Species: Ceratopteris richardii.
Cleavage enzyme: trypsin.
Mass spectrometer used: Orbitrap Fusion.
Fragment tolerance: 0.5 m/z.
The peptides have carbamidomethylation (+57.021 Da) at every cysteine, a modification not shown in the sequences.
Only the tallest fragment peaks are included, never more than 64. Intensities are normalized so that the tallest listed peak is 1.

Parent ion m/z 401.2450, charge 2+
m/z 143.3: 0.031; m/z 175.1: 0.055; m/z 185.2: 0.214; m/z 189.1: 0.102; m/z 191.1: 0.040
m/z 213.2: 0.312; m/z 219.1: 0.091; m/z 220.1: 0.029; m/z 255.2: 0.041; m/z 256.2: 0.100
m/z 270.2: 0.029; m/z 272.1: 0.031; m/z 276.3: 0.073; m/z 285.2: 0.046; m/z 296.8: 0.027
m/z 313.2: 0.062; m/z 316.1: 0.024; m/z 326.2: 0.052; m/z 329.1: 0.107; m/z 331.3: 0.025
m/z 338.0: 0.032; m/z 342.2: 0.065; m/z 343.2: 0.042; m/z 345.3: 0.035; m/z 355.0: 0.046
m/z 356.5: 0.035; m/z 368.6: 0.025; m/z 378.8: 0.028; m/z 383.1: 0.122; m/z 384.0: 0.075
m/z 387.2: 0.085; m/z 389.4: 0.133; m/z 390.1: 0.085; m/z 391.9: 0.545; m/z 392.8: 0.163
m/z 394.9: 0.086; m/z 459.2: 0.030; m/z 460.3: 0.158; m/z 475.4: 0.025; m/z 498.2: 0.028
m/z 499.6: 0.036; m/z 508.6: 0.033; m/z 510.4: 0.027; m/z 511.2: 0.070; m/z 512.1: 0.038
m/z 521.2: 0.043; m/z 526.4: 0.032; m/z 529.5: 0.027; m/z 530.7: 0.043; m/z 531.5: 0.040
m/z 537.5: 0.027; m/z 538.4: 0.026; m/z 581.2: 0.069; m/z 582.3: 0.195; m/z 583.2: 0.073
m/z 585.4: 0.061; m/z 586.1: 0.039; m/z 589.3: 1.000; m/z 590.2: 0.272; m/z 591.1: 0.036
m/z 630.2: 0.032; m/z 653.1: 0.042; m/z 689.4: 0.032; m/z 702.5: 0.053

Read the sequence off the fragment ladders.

The precursor is at m/z 401.2450, its charge is 2+, and its neutral mass is 800.475 Da.

y series from the C-terminal end, starting value H2O + H+ (19.018):
y1 175.1: +156.1 = R
y2 276.3: +101.2 = T
y3 389.4: +113.1 = L/I
y4 460.3: +70.9 = A
y5 589.3: +129.0 = E
y6 702.5: +113.2 = L/I
How far from the last y ion to MH+? 99.0 = V

b series, N-terminal end first, starting from the mass of a proton (1.007):
b2 213.2: +212.2 = a gap that could be D + P, or L/I + V
b3 342.2: +129.0 = E
b5 526.4: +184.2 = a gap that could be A + L/I, or P + S
Gap from the last b ion to MH+ - H2O: 257.1 = a gap that could be A + W, or C(+57.02) + P, or E + K/Q, or R + T

Calculated mass 800.476 Da; matched peptide VLEALTR. The mass differences alone cannot distinguish L from I.

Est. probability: 0.99
Assignments: 175.1 [y1], 276.3 [y2], 389.4 [y3], 460.3 [y4], 589.3 [y5], 702.5 [y6], 213.2 [b2], 342.2 [b3], 526.4 [b5], 185.2 [a2], 391.9 [parent-H2O^2+], 590.2 [y5 isotope]